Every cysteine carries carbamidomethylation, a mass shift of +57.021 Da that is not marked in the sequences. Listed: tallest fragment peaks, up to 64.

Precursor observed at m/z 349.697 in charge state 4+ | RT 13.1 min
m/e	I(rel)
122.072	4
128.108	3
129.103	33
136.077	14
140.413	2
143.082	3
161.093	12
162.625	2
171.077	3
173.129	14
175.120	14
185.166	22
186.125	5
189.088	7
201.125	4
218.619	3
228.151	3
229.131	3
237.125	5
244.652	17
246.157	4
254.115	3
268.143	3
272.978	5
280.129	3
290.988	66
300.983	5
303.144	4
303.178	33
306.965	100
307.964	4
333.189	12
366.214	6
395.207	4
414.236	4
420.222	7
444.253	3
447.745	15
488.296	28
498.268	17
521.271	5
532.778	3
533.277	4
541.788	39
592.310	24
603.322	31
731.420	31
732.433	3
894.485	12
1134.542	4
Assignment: IVTSTYKDGKGAR - confident
Molecular formula: C60H102N18O20 | Explained intensity: 56% | Bond coverage: 10 of 12 | Protein: Cathepsin Z (CTSZ, Q9UBR2) | Position in protein: 275-287 | Protein's organism: Homo sapiens | Order taken from the database: I1-V2, G9-K10
Peaks accounted for: imm Y = 136.077, int TS-CO = 161.093, int TS-H2O = 171.077, int VT-CO = 173.129, y1 = 175.120, a2 = 185.166, int GK = 186.125, int TS = 189.088, int VT = 201.125, y2-NH3 = 229.131, y5++ = 244.652, y2 = 246.157, y3 = 303.178, y7++ = 366.214, y11+++ = 395.207, y8++ = 447.745, y5 = 488.296, y9++ = 498.268, y10-H2O++ = 532.778, y10-NH3++ = 533.277, y10++ = 541.788, y11++ = 592.310, y6 = 603.322, y7 = 731.420, y8 = 894.485

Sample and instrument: The sample was prepared from Homo sapiens. Sample details: strain: MDA-MB-231 bone tropic 1833 subclone; material: conditioned medium (secretome); treatment: hypoxia (1% oxygen); time: 24 h; medium: serum-free DMEM; method: label-free. Protease for the digest: trypsin. Note that fragmentation was by HCD.